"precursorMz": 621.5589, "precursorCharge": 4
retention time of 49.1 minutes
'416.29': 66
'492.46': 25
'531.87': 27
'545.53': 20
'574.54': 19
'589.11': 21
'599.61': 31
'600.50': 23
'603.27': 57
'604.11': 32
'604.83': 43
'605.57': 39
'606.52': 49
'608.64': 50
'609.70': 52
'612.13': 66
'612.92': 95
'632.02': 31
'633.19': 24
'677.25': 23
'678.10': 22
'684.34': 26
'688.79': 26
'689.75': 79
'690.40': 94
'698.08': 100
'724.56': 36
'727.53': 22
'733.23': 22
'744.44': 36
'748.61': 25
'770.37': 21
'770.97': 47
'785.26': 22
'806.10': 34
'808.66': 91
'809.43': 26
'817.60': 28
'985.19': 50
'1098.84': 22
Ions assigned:
416.29,y3
492.46,b9 2+
545.53,y9 2+
604.83,b11 2+
688.79,b13-H2O 2+
698.08,b13 2+
744.44,y6
748.61,b14 2+
806.10,b15 2+
985.19,b18 2+
1098.84,b20 2+
Leading candidate: IPNVPHPEVPQGETDEDNVQIR
ID confidence: highly likely
Mods: none
Elemental formula: C106H167N31O38
Calculated mass: 2482.2088 Da
Error: -0.9 ppm
Backbone bonds with an ion: 9 of 21
Organism: Clostridioides difficile
Residues the ladder does not order: I1-V9, P10-Q11, G12-E13, D17-N18, I21-R22

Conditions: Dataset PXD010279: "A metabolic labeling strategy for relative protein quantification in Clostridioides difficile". Taxonomy: Clostridioides difficile 630. Recorded for this sample: strain: 630Δerm; material: cells; extract: cytosolic protein fraction; medium: brain heart infusion (BHI) complex medium; time: late exponential phase; internal standard: 15N-labelled cells grown on 15N-CDCM. For digestion, trypsin was used. MS2 spectra: CID, acquired on LTQ Orbitrap Velos. Low-resolution MS/MS; allow 0.5 m/z on fragment masses.